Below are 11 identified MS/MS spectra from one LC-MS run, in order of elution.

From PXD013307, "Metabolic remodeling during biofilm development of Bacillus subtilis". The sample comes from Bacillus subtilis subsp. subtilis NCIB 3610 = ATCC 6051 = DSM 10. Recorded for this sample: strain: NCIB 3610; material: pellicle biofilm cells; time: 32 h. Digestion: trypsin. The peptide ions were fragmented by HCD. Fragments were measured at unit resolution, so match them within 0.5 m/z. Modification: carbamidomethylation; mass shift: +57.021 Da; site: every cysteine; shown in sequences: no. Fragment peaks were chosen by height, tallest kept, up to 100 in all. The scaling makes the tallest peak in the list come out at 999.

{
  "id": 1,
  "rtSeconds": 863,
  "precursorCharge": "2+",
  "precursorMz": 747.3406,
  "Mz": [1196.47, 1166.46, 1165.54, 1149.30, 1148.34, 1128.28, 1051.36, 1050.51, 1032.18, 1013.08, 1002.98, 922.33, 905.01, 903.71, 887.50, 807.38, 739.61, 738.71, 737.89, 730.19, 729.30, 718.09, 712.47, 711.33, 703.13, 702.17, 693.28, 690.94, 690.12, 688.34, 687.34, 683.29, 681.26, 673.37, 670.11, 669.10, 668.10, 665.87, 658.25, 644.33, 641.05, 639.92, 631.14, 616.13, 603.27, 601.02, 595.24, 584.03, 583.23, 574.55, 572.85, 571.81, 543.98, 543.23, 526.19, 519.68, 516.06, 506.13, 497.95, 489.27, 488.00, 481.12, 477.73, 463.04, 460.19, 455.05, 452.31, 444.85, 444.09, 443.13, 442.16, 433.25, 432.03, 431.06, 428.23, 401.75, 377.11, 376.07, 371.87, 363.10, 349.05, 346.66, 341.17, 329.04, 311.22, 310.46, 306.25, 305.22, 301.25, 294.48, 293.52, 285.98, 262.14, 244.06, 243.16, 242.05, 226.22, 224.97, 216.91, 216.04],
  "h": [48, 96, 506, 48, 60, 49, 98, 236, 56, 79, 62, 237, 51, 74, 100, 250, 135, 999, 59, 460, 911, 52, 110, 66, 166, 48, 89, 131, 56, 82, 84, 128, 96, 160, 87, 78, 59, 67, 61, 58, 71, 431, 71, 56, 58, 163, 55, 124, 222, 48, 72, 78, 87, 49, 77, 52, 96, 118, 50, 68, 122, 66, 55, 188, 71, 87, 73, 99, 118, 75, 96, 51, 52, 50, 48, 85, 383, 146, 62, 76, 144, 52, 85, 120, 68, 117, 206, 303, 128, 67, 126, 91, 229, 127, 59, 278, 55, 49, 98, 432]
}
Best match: NTLDKDNTENSDK
Estimated confidence: 0.99
Runners-up: none
Elemental formula: C58H96N18O28
Error: +1.7 ppm
Peak annotations:
ion	m/z
b(2)	216.04
y(2)-H2O	244.06
y(2)	262.14
a(3)	301.25
b(3)	329.04
y(3)	349.05
b(4)	444.09
y(4)	463.04
y(10)^2	583.23
y(11)^2	639.92
b(6)	687.34
y(6)	693.28
precursor-H2O^2	738.71
y(7)	807.38
y(8)	922.33
y(9)	1050.51
y(9) isotope	1051.36
y(10)	1165.54
y(10) isotope	1166.46

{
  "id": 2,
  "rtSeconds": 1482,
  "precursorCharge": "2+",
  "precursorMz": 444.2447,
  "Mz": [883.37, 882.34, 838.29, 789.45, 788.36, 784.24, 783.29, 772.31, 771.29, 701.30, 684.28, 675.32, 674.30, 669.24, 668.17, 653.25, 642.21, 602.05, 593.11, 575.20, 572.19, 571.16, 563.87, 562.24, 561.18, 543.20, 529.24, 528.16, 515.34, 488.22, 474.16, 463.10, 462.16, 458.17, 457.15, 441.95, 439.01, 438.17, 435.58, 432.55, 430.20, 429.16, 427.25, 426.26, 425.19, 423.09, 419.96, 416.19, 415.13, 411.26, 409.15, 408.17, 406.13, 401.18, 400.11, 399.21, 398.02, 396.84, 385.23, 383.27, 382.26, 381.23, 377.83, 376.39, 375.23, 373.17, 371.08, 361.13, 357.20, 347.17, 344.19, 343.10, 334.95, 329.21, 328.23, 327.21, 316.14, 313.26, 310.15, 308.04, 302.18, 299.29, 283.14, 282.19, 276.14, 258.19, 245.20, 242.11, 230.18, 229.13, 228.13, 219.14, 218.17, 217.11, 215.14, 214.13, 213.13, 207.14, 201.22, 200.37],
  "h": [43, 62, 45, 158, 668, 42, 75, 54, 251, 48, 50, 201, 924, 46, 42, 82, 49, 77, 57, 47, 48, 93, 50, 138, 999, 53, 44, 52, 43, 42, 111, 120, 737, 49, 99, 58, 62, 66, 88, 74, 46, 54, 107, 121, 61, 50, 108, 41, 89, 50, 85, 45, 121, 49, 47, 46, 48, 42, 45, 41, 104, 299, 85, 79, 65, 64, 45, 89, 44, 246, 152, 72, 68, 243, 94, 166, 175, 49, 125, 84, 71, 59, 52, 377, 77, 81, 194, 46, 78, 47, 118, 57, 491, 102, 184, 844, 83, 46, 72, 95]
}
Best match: VNIVDEAK
Estimated confidence: 0.99
Runners-up: none
Elemental formula: C38H66N10O14
Error: -1.3 ppm
Peak annotations:
ion	m/z
b(2)	214.13
y(2)	218.17
a(3)	299.29
b(3)-NH3	310.15
b(3)	327.21
y(3)-H2O	329.21
y(3)	347.17
b(4)-H2O	408.17
b(4)-NH3	409.15
b(4)	426.26
y(4)	462.16
y(4) isotope	463.10
y(5)	561.18
y(5) isotope	562.24
b(6)-NH3	653.25
y(6)	674.30
y(6) isotope	675.32
y(7)	788.36
y(7) isotope	789.45

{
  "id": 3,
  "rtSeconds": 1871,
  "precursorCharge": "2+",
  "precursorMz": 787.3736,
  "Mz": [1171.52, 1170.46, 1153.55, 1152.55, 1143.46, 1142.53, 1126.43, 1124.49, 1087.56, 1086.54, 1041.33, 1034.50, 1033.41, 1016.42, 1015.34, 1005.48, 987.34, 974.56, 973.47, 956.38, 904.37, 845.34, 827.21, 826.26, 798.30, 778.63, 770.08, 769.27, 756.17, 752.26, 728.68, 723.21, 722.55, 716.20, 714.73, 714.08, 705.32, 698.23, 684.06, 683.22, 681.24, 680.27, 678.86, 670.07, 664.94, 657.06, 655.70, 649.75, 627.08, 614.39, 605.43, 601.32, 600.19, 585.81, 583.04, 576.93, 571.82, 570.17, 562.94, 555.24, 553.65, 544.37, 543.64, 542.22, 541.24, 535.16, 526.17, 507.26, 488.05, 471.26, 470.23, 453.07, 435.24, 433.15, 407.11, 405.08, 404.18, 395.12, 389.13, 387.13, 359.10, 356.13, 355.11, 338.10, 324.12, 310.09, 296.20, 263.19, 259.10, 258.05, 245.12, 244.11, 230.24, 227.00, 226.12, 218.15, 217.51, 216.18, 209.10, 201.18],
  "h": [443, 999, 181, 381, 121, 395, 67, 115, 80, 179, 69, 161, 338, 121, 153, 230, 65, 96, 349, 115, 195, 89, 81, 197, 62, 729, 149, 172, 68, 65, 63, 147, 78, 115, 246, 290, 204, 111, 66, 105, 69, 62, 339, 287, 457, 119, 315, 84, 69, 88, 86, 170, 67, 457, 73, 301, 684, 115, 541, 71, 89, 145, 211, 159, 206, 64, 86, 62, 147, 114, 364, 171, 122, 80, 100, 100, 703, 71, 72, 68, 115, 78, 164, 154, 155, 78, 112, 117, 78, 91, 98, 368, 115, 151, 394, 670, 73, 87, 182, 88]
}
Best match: ENEDIFREHWAK
Estimated confidence: 0.99
Runners-up: none
Elemental formula: C70H100N20O22
Error: +0.3 ppm
Peak annotations:
ion	m/z
y(2)	218.15
b(2)-H2O	226.12
b(2)	244.11
b(3)-H2O	355.11
y(3)-NH3	387.13
y(3)	404.18
y(3) isotope	405.08
b(4)	488.05
y(4)	541.24
b(5)-H2O	583.04
b(9)^2	585.81
b(5) or y(9)^2	601.32
b(10)^2	678.86
precursor-H2O^2	778.63
y(6)	826.26
y(6) isotope	827.21
b(7)	904.37
y(7)-NH3	956.38
y(7)	973.47
y(7) isotope	974.56
b(8)-H2O	1015.34
b(8)	1033.41
b(8) isotope	1034.50
y(8)	1086.54
y(8) isotope	1087.56
b(9)	1170.46
b(9) isotope	1171.52

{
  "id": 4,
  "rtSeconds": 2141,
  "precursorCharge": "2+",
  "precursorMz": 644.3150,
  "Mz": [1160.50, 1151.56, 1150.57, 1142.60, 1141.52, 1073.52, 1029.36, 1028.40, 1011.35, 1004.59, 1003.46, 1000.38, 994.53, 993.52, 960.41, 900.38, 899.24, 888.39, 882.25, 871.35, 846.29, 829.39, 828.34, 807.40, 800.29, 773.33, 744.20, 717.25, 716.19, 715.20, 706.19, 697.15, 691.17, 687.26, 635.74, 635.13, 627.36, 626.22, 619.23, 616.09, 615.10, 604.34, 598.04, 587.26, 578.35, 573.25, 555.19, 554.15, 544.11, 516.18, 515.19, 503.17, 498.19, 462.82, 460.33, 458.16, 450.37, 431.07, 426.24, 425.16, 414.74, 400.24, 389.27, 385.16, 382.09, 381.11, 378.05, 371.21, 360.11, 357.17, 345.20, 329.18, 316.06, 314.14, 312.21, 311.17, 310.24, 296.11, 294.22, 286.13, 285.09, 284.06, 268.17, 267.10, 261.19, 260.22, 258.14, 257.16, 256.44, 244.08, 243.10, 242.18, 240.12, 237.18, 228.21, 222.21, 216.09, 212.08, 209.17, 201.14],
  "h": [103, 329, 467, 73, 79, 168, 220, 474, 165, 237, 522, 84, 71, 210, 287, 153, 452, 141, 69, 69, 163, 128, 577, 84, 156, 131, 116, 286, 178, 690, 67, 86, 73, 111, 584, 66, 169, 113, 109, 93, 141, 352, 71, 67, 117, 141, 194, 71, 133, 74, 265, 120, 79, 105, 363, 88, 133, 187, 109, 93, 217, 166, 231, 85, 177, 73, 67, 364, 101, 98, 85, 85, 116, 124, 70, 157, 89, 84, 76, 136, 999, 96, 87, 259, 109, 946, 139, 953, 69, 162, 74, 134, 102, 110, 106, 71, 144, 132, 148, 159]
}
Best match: HFDDEALAELK
Estimated confidence: 0.99
Runners-up: none
Elemental formula: C57H86N14O20
Error: +0.9 ppm
Peak annotations:
ion	m/z
y(2)-H2O	242.18
a(2)	257.16
y(2)	260.22
b(2)-H2O	267.10
b(2)	285.09
y(3)-H2O	371.21
b(3)-H2O	382.09
y(3)	389.27
b(3)	400.24
y(4)	460.33
b(4)-NH3	498.19
b(4)	515.19
b(4) isotope	516.18
y(5)	573.25
b(5)-H2O	626.22
y(6)-NH3	627.36
precursor-H2O^2	635.74
b(6)-H2O	697.15
b(6)	715.20
b(6) isotope	716.19
y(7)	773.33
b(7)	828.34
b(7) isotope	829.39
y(8)	888.39
b(8)	899.24
b(8) isotope	900.38
y(9)	1003.46
y(9) isotope	1004.59
b(9)	1028.40
b(9) isotope	1029.36
b(10)	1141.52
y(10)	1150.57
y(10) isotope	1151.56

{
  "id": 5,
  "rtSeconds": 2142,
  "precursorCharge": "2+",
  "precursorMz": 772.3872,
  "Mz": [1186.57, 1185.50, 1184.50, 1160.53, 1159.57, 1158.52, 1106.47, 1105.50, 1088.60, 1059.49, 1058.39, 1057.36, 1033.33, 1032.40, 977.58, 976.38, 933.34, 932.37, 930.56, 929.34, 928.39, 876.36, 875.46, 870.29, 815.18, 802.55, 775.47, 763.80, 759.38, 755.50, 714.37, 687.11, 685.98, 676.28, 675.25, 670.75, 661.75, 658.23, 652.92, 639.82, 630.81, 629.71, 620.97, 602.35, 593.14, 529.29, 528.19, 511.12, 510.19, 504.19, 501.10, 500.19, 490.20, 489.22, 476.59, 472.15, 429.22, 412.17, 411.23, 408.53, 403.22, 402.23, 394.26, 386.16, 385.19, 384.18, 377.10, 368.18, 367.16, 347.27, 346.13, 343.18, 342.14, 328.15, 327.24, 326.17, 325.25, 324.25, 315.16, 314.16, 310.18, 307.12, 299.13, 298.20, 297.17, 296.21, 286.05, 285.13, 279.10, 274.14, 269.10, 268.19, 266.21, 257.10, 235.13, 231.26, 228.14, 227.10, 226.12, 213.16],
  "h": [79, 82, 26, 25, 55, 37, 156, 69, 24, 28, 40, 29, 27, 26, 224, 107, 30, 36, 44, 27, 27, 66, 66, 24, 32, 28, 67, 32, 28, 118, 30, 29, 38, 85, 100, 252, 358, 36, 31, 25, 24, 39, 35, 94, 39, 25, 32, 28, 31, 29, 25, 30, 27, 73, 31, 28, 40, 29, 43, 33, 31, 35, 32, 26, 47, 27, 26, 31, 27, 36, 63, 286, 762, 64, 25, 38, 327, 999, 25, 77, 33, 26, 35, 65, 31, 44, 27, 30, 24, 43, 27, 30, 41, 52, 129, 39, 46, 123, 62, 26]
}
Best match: GFHPETTVWSQVR
Estimated confidence: 0.99
Runners-up: none
Elemental formula: C70H102N20O20
Error: +1.2 ppm
Peak annotations:
ion	m/z
y(2)-NH3	257.10
y(2)	274.14
a(3)	314.16
b(3)	342.14
y(3)-H2O	384.18
y(3)-NH3	385.19
y(3)	402.23
a(4)	411.23
y(4)-NH3	472.15
y(4)	489.22
y(4) isotope	490.20
y(5)-NH3	658.23
y(11)^2	670.75
y(5)	675.25
y(7)	875.46
y(8)	976.38
y(9)	1105.50
y(10)-NH3	1185.50

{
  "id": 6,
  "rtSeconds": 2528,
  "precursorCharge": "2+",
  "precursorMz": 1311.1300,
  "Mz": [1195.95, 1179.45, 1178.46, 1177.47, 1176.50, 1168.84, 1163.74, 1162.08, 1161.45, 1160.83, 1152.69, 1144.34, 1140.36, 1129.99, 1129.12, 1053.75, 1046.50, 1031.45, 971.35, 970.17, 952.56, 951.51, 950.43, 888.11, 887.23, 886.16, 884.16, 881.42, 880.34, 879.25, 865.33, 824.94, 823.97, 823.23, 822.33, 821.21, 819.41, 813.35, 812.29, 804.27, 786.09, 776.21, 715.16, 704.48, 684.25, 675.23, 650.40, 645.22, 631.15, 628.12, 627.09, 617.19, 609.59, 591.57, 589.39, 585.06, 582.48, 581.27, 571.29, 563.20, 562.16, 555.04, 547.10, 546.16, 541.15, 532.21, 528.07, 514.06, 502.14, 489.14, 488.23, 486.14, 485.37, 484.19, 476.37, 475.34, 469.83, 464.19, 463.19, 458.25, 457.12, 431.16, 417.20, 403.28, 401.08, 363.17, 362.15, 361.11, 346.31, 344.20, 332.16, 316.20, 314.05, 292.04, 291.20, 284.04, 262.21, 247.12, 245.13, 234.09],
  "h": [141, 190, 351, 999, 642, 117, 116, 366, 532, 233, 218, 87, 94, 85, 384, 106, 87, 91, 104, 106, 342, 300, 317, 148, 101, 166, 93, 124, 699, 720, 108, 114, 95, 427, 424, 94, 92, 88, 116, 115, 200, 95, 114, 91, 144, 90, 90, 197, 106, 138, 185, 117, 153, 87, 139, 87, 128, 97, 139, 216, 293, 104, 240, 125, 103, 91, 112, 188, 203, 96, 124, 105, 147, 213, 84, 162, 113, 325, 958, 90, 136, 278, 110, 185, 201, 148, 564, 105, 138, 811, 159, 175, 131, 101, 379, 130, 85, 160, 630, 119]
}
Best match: ITSPM[Oxidation]VGTFYASSSPEAGPYVTAGSK
Estimated confidence: 0.90
Runners-up: none
Elemental formula: C116H177N27O40S
Error: +3.3 ppm
Peak annotations:
ion	m/z
y(2)	234.09
b(3)-H2O	284.04
y(3)	291.20
y(4)	362.15
y(4) isotope	363.17
y(5)	463.19
y(5) isotope	464.19
b(5)	546.16
y(6)	562.16
b(6)	645.22
b(7)-H2O	684.25
y(8)	822.33
y(9)	879.25
y(10) or b(9)	950.43
y(12)	1176.50

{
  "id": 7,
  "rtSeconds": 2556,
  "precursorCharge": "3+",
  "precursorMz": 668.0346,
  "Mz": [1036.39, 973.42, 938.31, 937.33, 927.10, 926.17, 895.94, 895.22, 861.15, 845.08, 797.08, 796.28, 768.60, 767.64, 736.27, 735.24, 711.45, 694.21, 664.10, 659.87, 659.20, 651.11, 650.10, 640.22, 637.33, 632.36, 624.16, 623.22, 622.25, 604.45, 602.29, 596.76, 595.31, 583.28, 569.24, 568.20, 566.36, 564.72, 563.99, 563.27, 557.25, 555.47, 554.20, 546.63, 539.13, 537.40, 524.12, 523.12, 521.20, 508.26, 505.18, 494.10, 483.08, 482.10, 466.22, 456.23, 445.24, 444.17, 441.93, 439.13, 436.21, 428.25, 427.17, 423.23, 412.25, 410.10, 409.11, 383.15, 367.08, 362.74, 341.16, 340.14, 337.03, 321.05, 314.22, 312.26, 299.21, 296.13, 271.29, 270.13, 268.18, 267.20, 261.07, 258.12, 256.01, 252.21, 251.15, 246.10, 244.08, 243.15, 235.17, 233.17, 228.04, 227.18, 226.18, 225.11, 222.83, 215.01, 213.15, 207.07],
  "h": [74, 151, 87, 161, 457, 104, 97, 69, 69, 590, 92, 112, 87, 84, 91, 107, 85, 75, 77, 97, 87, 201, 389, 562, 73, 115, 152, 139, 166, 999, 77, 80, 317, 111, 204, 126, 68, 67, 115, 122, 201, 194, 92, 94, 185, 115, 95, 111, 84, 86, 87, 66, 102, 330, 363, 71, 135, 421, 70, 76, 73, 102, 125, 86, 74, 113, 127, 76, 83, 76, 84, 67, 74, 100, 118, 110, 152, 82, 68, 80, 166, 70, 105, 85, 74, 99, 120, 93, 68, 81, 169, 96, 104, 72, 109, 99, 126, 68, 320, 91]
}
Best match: LVTPGLVDPHTHLVFGGSR
Estimated confidence: 0.99
Runners-up: none
Elemental formula: C91H144N26O25
Error: +1.2 ppm
Peak annotations:
ion	m/z
b(2)	213.15
b(3)-H2O	296.13
b(3)	314.22
y(5)-H2O	505.18
y(5)	523.12
b(6)-H2O	563.27
y(11)^2	604.45
y(6)	622.25
y(13)^2	711.45
y(7)	735.24
y(15)^2	796.28
y(16)^2	845.08
y(9)	973.42

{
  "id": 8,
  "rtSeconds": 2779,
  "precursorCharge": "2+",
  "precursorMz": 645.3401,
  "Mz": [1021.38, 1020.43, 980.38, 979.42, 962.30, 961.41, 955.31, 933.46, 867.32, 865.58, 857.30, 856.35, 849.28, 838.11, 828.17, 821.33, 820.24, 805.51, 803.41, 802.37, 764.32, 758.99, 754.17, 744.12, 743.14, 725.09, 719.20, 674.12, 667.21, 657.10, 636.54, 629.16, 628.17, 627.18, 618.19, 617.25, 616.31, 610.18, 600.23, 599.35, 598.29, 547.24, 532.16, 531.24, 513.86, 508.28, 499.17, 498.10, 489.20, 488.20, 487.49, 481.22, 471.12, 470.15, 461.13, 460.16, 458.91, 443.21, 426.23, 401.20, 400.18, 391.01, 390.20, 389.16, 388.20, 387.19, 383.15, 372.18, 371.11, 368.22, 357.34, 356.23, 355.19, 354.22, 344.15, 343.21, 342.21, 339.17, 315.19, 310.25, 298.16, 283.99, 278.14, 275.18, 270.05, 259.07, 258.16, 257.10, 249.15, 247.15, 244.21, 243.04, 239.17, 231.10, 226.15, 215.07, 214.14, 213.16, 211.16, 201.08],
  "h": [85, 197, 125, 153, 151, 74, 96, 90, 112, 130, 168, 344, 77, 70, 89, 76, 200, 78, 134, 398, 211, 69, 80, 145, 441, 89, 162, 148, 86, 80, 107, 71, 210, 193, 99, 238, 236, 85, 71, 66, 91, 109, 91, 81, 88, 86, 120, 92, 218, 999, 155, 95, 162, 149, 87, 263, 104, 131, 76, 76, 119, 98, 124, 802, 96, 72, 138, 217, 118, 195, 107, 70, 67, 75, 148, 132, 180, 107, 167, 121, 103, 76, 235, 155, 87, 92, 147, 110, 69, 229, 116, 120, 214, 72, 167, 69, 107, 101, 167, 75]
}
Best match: [Gln->pyro-Glu]-QYNVWKPLMK
Estimated confidence: 0.99
Runners-up: none
Elemental formula: C62H92N14O14S
Error: +1.4 ppm
Peak annotations:
ion	m/z
a(2)	247.15
b(2)-H2O	257.10
b(2)	275.18
y(2)	278.14
b(3)-H2O	371.11
b(3)-NH3	372.18
b(3)	389.16
b(3) isotope	390.20
a(4)	460.16
b(4)-H2O	470.15
b(4)-NH3	471.12
b(4) or y(4)	488.20
y(8)^2	508.28
y(5)	616.31
precursor-H2O^2	636.54
y(6) or b(6)	802.37

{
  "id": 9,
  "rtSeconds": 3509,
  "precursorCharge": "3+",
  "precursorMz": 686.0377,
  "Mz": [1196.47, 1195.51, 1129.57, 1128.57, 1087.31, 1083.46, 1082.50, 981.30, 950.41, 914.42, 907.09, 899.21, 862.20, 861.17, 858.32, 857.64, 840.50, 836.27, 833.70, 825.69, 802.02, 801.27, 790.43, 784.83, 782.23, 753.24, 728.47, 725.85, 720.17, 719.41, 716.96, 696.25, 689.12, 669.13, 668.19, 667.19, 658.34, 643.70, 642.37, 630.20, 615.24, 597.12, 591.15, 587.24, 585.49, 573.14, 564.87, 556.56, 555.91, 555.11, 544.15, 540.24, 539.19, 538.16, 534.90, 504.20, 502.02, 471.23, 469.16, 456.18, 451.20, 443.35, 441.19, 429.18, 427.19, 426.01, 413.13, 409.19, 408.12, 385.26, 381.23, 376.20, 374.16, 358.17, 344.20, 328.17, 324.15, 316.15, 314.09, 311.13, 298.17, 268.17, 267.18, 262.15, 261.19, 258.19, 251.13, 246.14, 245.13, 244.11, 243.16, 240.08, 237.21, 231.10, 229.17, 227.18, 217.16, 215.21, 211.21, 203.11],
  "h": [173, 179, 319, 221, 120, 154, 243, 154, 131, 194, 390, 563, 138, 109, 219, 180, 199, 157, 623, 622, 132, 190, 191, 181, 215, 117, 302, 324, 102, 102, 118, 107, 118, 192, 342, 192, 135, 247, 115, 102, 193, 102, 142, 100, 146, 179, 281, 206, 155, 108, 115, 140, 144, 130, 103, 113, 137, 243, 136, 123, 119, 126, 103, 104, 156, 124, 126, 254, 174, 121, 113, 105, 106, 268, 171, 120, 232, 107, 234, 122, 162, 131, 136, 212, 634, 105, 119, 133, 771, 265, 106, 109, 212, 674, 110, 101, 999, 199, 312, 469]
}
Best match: DESVAILTVPAVAAQSITDR
Estimated confidence: 0.99
Runners-up: none
Elemental formula: C88H150N24O32
Error: +3.1 ppm
Peak annotations:
ion	m/z
a(2)	217.16
b(2)	245.13
b(3)-H2O	314.09
y(4)	504.20
y(11)^2	564.87
y(5)	591.15
b(6)	615.24
y(6)	719.41
b(7)	728.47
y(7)	790.43
b(17)^2	833.70
y(11)	1128.57

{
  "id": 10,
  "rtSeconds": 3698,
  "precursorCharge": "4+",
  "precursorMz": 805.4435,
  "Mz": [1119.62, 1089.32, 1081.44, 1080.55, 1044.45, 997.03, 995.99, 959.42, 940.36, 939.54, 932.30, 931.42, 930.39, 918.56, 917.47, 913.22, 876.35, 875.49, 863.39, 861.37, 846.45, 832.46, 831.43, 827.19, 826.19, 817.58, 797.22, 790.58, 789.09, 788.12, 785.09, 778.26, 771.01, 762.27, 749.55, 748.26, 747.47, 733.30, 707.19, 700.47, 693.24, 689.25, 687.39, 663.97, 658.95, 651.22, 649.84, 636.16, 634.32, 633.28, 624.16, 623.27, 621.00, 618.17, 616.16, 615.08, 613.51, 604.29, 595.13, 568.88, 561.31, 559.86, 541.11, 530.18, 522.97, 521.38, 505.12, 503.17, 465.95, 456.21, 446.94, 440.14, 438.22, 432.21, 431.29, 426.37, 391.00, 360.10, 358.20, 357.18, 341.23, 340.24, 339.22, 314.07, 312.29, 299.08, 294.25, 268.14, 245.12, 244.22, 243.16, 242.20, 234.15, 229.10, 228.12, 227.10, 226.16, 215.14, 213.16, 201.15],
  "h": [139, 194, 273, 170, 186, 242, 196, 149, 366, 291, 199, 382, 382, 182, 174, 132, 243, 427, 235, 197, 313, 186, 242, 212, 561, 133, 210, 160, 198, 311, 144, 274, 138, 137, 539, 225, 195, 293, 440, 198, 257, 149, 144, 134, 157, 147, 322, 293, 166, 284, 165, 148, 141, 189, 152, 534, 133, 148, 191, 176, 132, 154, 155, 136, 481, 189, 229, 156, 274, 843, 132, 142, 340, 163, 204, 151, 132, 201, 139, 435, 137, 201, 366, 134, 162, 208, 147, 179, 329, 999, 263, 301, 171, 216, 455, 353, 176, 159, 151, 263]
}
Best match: LALQNAGYVINAIQVGGYKPSTVIDFEIPK
Estimated confidence: 0.99
Runners-up: none
Elemental formula: C149H236N36O43
Error: +1.9 ppm
Peak annotations:
ion	m/z
y(2)	244.22
y(3)-H2O	339.22
y(3)	357.18
y(3) isotope	358.20
y(5)	633.28
y(6)	748.26
b(15)^2	785.09
y(15)^2	826.19
b(8)	831.43
y(7)	861.37
y(16)^2	875.49
b(9)	930.39
y(17)^2	939.54
y(18)^2	995.99

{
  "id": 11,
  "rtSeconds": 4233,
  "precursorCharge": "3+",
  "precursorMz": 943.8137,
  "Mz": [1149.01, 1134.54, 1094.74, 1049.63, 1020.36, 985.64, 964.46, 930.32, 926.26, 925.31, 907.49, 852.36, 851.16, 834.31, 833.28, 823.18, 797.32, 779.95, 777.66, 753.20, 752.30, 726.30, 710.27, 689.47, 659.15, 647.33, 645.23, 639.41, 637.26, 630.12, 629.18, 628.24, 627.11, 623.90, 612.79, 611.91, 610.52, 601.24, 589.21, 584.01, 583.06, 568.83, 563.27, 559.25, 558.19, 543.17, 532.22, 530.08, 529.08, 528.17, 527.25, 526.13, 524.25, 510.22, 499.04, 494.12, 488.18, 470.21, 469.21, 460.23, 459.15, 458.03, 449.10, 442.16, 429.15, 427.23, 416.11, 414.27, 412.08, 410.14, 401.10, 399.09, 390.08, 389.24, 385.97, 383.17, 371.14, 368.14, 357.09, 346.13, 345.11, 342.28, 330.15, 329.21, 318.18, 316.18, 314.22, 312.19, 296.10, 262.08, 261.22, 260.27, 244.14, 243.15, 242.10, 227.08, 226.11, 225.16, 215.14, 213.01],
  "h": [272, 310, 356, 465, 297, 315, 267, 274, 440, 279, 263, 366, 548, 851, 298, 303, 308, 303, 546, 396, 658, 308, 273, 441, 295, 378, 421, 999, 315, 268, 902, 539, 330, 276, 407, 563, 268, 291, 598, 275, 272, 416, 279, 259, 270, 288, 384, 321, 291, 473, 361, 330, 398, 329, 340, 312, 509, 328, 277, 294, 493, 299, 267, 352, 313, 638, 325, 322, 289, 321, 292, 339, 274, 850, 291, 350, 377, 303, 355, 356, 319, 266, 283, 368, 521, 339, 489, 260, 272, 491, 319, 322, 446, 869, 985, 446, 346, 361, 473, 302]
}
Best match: AMANAGISVDFFNITPSEIVYTVAGNK
Estimated confidence: 0.99
Runners-up: none
Elemental formula: C127H197N31O40S
Error: +4.9 ppm
Peak annotations:
ion	m/z
y(3)	318.18
y(4)	389.24
y(4) isotope	390.08
b(5)	459.15
y(5)-H2O	470.21
y(5)	488.18
y(6)	589.21
a(7)	601.24
b(7)	629.18
b(7) isotope	630.12
b(14)^2	726.30
y(7)	752.30
y(7) isotope	753.20
y(8)-H2O	833.28
b(10)	930.32
y(9)	964.46
y(21)-NH3^2 or y(21)-H2O^2	1149.01